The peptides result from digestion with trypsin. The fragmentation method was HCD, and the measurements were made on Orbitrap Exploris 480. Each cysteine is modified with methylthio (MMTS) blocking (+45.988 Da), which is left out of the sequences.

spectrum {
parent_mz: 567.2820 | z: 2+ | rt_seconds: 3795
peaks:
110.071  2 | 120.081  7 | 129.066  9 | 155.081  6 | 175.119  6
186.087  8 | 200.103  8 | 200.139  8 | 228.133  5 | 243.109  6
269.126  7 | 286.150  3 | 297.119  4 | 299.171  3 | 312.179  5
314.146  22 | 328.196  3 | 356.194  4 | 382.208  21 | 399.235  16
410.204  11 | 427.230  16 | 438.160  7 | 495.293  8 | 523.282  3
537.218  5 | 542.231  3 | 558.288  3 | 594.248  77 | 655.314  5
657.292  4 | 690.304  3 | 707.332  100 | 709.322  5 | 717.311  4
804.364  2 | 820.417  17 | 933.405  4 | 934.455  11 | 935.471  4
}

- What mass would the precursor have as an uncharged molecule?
  1132.549 Da, found by subtracting 1.00728 from the m/z and multiplying the difference by 2.

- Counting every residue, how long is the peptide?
  Peptide length = 11 residues.

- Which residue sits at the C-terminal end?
  R = arginine.

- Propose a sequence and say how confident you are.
  1) AGANIIGVNCR (prob. 99%)

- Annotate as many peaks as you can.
  129.07: b2 | 175.12: y1 | 186.09: AN internal | 200.10: b3 | 200.14: NI-CO internal | 228.13: NI internal | 243.11: GAN internal | 286.15: a4 | 297.12: b4-NH3 | 299.17: ANI internal | 314.15: b4 | 356.19: GANI internal | 399.24: a5 | 410.20: b5-NH3 | 427.23: b5 | 438.16: y3 | 523.28: b6-NH3 | 594.25: y5 | 690.30: y6-NH3 | 707.33: y6 | 820.42: y7 | 934.46: y8

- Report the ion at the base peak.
  The peak at m/z 707.332 belongs to y6, i.e. the last 6 residues (IGVNCR), charge 1+.

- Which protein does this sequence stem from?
  S-methylmethionine--homocysteine S-methyltransferase BHMT2 (Bhmt2, Q68FT5), residues 199 to 209.